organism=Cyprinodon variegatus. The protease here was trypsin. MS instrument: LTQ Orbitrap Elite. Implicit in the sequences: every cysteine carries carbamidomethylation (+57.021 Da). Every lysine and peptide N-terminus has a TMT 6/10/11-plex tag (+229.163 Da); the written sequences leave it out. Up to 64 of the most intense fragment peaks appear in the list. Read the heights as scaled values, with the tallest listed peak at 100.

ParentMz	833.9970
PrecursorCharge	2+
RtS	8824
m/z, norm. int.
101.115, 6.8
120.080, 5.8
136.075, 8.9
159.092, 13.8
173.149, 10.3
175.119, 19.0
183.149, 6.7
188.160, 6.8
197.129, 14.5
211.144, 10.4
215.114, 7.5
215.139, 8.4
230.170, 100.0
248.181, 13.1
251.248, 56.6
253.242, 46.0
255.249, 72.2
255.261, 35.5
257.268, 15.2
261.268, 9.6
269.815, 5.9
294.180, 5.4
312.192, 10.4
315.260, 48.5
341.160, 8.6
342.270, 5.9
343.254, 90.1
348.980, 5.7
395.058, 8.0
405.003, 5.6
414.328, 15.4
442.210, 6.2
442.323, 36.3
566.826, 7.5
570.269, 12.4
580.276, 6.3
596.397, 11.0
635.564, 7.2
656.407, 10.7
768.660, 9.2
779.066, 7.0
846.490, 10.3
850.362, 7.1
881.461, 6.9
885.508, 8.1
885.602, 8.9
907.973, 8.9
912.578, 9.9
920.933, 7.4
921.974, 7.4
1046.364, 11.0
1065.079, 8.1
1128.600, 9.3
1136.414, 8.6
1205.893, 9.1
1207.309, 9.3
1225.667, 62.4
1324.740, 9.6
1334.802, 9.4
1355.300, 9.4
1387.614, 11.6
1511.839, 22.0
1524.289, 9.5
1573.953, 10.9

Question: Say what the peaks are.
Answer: y1 +R at 175.119 | y6 at 656.407 | y8 +TQ at 885.508 | y11 +PGW at 1225.667 | y12 +V at 1324.740 | b1 +L at 343.254 | b2 +V at 442.323 | b4 +PG at 596.397 | y2-17 at 215.114 | a1 at 315.260 | a2 at 414.328 | internal-PIT-18 at 294.180 | internal-PIT at 312.192 | internal-PGW at 341.160 | internal-PGWT at 442.210 | internal-PGWTQ at 570.269 | immonium W at 159.092 | tag ion at 230.170

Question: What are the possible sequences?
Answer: {"LVPGWTQPITIGR": 0.99}